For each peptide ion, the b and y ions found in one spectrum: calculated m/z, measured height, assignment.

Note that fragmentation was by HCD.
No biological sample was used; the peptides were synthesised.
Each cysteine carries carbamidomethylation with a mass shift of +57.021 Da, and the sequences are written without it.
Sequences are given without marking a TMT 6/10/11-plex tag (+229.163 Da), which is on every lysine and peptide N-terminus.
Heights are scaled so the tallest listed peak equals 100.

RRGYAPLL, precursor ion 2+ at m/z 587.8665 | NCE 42
(132.1019 26) y1;(245.1860 50) y2;(342.2387 79) y3;(381.7322 66) b4^2;(386.2713 26) b1;(395.2345 79) y7^2;
(417.2508 53) b5^2;(465.7772 100) b6^2;(522.3192 50) b7^2;(542.3724 5) b2;(599.3939 11) b3;(633.3607 5) y6;
(762.4572 13) b4;(789.4617 55) y7;(833.4943 11) b5;(930.5471 3) b6

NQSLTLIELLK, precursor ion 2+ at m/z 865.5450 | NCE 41
(344.2131 70) b1;(376.2757 100) y1;(472.2717 60) b2;(489.3598 49) y2;(559.3038 79) b3;(602.4438 44) y3;
(672.3878 53) b4;(731.4865 40) y4;(773.4355 87) b5;(844.5705 24) y5;(886.5195 60) b6;(957.6546 13) y6;
(999.6036 35) b7;(1058.7023 13) y7;(1128.6462 38) b8;(1171.7864 4) y8;(1241.7302 11) b9;(1258.8184 5) y9;
(1354.8143 4) b10;(1386.8770 2) y10

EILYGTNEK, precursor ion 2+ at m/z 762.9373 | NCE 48
(359.2128 100) b1;(376.2757 15) y1;(472.2969 38) b2;(505.3183 5) y2;(585.3809 16) b3;(619.3613 3) y3;
(748.4443 3) b4;(777.4304 4) y5;(805.4657 2) b5;(940.4937 1) y6

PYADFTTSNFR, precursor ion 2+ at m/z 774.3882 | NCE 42
(175.1190 85) y1;(322.1874 21) y2;(327.2230 3) b1;(436.2303 11) y3;(490.2863 38) b2;(523.2623 16) y4;
(561.3234 21) b3;(624.3100 10) y5;(676.3503 100) b4;(725.3577 7) y6;(823.4188 21) b5;(872.4261 57) y7;
(924.4664 10) b6;(987.4531 5) y8;(1025.5142 3) b7;(1058.4901 6) y9;(1221.5535 4) y10;(1226.5891 2) b9

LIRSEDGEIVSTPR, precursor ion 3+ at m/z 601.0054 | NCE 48
(175.1190 70) y1;(272.1717 53) y2;(306.7234 23) b3^2;(343.2543 85) b1;(350.2394 5) b4^2;(373.2194 6) y3;
(414.7607 15) b5^2;(456.3383 42) b2;(460.2514 33) y4;(472.2741 58) b6^2;(500.7849 18) b7^2;(559.3198 29) y5;
(565.3062 100) b8^2;(612.4395 2) b3;(621.8482 12) b9^2;(671.3824 6) b10^2;(672.4039 17) y6;(801.4465 3) y7;
(828.5141 3) b5;(858.4680 15) y8;(943.5410 11) b6;(973.4949 11) y9;(1000.5625 3) b7;(1129.6051 15) b8;
(1189.5696 3) y11;(1242.6891 2) b9

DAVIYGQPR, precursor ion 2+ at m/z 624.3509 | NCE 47
(175.1190 41) y1;(272.1717 47) y2;(345.1971 84) b1;(400.2303 3) y3;(416.2343 86) b2;(457.2518 9) y4;
(515.3027 100) b3;(620.3151 9) y5;(628.3867 43) b4;(733.3992 6) y6;(791.4501 6) b5;(832.4676 3) y7;
(848.4716 5) b6;(903.5047 18) y8

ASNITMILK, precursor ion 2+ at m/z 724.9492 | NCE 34
(301.2073 48) b1;(376.2757 100) y1;(388.2393 20) b2;(489.3598 77) y2;(502.2823 46) b3;(602.4438 34) y3;
(615.3663 46) b4;(733.4844 39) y4;(834.5320 59) y5;(847.4545 52) b6;(947.6161 18) y6;(960.5386 64) b7;
(1061.6591 13) y7;(1073.6227 32) b8;(1148.6910 37) y8

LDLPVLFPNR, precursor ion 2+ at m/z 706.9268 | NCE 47
(175.1190 33) y1;(289.1619 2) y2;(343.2543 20) b1;(386.2146 24) y3;(458.2812 100) b2;(533.2831 10) y4;
(571.3653 44) b3;(646.3671 5) y5;(668.4180 17) b4;(745.4355 2) y6;(767.4865 26) b5;(842.4883 14) y7;
(880.5705 7) b6;(955.5724 22) y8;(1070.5994 3) y9